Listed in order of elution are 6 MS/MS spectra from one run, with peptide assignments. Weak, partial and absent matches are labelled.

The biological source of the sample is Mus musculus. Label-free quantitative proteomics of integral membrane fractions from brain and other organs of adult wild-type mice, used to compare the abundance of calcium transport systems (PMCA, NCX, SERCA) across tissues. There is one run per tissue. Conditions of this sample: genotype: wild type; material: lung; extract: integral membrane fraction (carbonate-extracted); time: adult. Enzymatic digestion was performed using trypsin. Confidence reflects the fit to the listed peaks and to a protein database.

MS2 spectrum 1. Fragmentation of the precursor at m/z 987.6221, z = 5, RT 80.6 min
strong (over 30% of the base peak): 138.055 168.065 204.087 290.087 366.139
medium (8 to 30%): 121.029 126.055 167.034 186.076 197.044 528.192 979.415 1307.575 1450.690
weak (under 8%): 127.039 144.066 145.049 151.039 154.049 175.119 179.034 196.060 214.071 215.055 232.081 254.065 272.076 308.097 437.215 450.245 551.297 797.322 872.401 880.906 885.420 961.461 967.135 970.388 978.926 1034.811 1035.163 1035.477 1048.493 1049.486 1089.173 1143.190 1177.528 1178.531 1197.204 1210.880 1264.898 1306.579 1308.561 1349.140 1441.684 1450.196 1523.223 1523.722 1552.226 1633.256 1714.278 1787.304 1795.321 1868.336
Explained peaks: none
Top hit: not identified

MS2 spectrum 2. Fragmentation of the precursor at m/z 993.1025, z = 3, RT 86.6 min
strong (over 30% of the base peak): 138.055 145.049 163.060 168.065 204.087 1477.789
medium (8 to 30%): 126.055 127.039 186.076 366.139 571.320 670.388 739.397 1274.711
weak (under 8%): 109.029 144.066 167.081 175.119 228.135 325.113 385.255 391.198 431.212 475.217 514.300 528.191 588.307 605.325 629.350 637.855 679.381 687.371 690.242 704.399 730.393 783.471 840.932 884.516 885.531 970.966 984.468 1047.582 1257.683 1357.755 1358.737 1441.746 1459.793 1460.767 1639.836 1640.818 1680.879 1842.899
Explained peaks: 175.119 -> y1 | 385.255 -> y3 | 514.300 -> y4 | 571.320 -> y5 | 670.388 -> y6 | 783.471 -> y7 | 884.516 -> y8 | 1047.582 -> y9 | 228.135 -> b2 | 391.198 -> b3 | 605.325 -> b5 | 704.399 -> b6 | 475.217 -> b4-NH3 | 588.307 -> b5-NH3 | 687.371 -> b6-NH3 | 138.055 -> HexNAc fragment | 144.066 -> HexNAc fragment | 168.065 -> HexNAc-2H2O | 186.076 -> HexNAc-H2O | 204.087 -> HexNAc | 366.139 -> HexHexNAc | 528.191 -> Hex2HexNAc | 637.855 -> Y0 2+ | 739.397 -> Y1 2+ | 840.932 -> Y2 2+ | 1274.711 -> Y0 | 1477.789 -> Y1 | 1680.879 -> Y2
Top hit: LN[+1702.5813]YTLVGEPLR (probable)
Modified residues: an N-glycan of composition HexNAc2Hex8 on N2 | Calculated mass: 2976.2844 Da | Precursor error: +0.4 ppm | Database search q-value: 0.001 | Residues the ladder does not order: L1-N2, P9-L10

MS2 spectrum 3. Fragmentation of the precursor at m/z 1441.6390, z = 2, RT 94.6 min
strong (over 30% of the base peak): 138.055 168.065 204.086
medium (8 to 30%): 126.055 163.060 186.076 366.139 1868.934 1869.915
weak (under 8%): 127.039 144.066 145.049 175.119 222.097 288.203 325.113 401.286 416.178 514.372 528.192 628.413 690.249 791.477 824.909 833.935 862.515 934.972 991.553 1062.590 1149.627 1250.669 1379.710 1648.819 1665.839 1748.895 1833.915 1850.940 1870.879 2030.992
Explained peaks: 175.119 -> y1 | 288.203 -> y2 | 401.286 -> y3 | 514.372 -> y4 | 628.413 -> y5 | 791.477 -> y6 | 862.515 -> y7 | 991.553 -> y8 | 1062.590 -> y9 | 1149.627 -> y10 | 1250.669 -> y11 | 1379.710 -> y12 | 416.178 -> b4 | 138.055 -> HexNAc fragment | 144.066 -> HexNAc fragment | 168.065 -> HexNAc-2H2O | 186.076 -> HexNAc-H2O | 204.086 -> HexNAc | 366.139 -> HexHexNAc | 528.192 -> Hex2HexNAc | 934.972 -> Y1 2+ | 1665.839 -> Y0 | 1868.934 -> Y1
Top hit: TAN[+1216.4229]ETSAEAYNLLLR (probable)
Modified residues: an N-glycan of composition HexNAc2Hex5 on N3 | Calculated mass: 2881.2598 Da | Precursor error: +1.3 ppm | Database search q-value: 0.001 | Organism: Mus musculus | Residues the ladder does not order: T1-N3

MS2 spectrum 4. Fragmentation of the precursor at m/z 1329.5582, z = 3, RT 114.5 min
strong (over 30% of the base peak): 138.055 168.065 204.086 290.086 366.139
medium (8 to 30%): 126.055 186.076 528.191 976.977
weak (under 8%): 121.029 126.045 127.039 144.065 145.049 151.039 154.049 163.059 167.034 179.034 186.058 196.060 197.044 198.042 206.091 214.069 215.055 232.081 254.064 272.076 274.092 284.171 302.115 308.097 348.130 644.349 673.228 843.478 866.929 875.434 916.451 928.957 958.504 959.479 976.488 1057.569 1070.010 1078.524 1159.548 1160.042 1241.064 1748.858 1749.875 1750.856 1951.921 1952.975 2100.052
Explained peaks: 284.171 -> y2 | 843.478 -> y6 | 958.504 -> y7 | 1057.569 -> y8 | 138.055 -> HexNAc fragment | 144.065 -> HexNAc fragment | 168.065 -> HexNAc-2H2O | 186.076 -> HexNAc-H2O | 204.086 -> HexNAc | 290.086 -> NeuGc-H2O | 308.097 -> NeuGc | 366.139 -> HexHexNAc | 528.191 -> Hex2HexNAc | 976.488 -> Y1 2+ | 1748.858 -> Y0 | 1951.921 -> Y1 | 302.115 -> int DW | 1749.875 -> Y0 isotope
Top hit: ASGN[+2236.7623]FSQVDWFLIHK picked at isotope +1 (probable)
Modified residues: an N-glycan of composition HexNAc4Hex5NeuGc2 on N4 | Calculated mass: 3984.6305 Da | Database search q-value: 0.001 | Organism: Mus musculus | Residues the ladder does not order: A1-Q7, W10-I13, H14-K15

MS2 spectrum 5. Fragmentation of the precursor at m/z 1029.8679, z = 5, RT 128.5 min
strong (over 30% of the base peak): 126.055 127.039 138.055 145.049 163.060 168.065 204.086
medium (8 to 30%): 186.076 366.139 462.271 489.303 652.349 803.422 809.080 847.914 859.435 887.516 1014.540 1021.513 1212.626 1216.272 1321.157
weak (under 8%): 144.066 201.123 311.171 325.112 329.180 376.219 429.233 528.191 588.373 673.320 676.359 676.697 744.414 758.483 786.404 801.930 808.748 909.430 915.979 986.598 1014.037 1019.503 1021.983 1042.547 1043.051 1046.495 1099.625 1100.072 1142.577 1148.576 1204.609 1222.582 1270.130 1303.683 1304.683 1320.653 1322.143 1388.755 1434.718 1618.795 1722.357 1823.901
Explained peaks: none
Top hit: unknown

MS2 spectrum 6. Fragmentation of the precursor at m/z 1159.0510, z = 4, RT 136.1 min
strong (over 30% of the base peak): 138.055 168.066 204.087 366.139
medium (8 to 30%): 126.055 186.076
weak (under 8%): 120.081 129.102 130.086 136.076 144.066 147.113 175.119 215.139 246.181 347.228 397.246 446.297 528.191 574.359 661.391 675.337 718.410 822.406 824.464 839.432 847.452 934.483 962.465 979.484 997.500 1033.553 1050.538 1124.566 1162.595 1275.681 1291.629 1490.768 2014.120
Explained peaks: none
Top hit: unidentified